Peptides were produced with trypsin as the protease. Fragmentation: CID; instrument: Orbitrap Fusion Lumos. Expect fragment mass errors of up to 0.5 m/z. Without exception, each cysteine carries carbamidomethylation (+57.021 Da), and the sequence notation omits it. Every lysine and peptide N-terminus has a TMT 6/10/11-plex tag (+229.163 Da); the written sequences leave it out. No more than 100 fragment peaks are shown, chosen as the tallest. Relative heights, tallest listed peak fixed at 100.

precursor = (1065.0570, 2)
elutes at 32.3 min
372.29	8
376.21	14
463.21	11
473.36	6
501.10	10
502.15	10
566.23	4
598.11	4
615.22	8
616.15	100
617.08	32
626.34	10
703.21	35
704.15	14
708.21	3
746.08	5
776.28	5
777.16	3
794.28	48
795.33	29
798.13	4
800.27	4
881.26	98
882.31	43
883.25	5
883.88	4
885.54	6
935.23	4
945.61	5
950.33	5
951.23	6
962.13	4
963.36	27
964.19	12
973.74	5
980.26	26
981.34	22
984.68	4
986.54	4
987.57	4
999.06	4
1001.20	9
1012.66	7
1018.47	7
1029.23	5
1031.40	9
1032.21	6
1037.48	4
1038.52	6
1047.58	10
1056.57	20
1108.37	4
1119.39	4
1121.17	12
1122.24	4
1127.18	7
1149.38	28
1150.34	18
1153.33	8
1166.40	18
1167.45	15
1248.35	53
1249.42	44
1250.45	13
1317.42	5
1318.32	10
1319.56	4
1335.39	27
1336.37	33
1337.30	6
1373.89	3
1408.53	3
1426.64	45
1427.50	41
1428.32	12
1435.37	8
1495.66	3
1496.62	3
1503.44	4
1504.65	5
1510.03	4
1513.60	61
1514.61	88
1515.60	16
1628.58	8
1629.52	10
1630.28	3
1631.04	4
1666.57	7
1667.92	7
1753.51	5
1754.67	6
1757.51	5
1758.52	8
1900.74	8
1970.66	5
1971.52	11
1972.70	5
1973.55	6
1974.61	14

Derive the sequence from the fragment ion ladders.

The precursor's neutral mass is 2128.099 Da, given m/z 1065.0570 and charge 2+.

From the C-terminus, the y series, with water plus one proton (19.018) as its origin:
y1 376.21: +357.19 = K(+229.16)
y2 463.21: +87.00 = S
y3 626.34: +163.13 = Y
y5 794.28: +167.94 = a gap (could be A + P, in either order)
y6 881.26: +86.98 = S
y7 980.26: +99.00 = V
y8 1166.40: +186.14 = W
y10 1426.64: +260.24 = a gap (could be E + M, or F + L/I, or L/I + M(+15.99), or P + Y, in either order)
y11 1513.60: +86.96 = S
y12 1628.58: +114.98 = D
The last y ion falls 500.53 short of MH+, which corresponds to a gap (could be D + R, after taking off the terminal +229.16, in either order)

b series, read from the N-terminus, beginning at a proton (1.007):
b2 372.29: +371.28 = possibly A + A, after taking off the terminal +229.16
b3 501.10: +128.81 = E
b4 616.15: +115.05 = D
b5 703.21: +87.06 = S
b6 800.27: +97.06 = P
b7 963.36: +163.09 = Y
b8 1149.38: +186.02 = W
b9 1248.35: +98.97 = V
b10 1335.39: +87.04 = S
b12 1503.44: +168.05 = a gap (could be A + P, in either order)
b13 1666.57: +163.13 = Y
b14 1753.51: +86.94 = S
The gap from the last b ion to the whole peptide (MH+, less water) is 357.59, which corresponds to K(+229.16)

Partial sequence: <371.28>EDSPYWVS<168.05>YSK.

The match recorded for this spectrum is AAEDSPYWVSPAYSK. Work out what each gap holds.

The gap of 371.28 is [+229.1629]-AA, calculated 371.237.
The gap of 168.05 is PA, calculated 168.090.
Its calculated mass is 2128.088 Da, and the precursor gives 2128.099.

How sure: 99%
Assignments: 376.21 y1, 463.21 y2, 626.34 y3, 794.28 y5, 881.26 y6, 980.26 y7, 1166.40 y8, 1426.64 y10, 1513.60 y11, 1628.58 y12, 372.29 b2, 501.10 b3, 616.15 b4, 703.21 b5, 800.27 b6, 963.36 b7, 1149.38 b8, 1248.35 b9, 1335.39 b10, 1503.44 b12, 1666.57 b13, 1753.51 b14, 776.28 y5-H2O, 1408.53 y10-H2O, 1495.66 y11-H2O, 1496.62 y11-NH3, 598.11 b4-H2O, 1317.42 b10-H2O, 617.08 b4 13C, 704.15 b5 13C, 795.33 y5 13C, 882.31 y6 13C, 964.19 b7 13C, 1150.34 b8 13C, 1167.45 y8 13C, 1249.42 b9 13C, 1427.50 y10 13C, 1629.52 y12 13C, 1754.67 b14 13C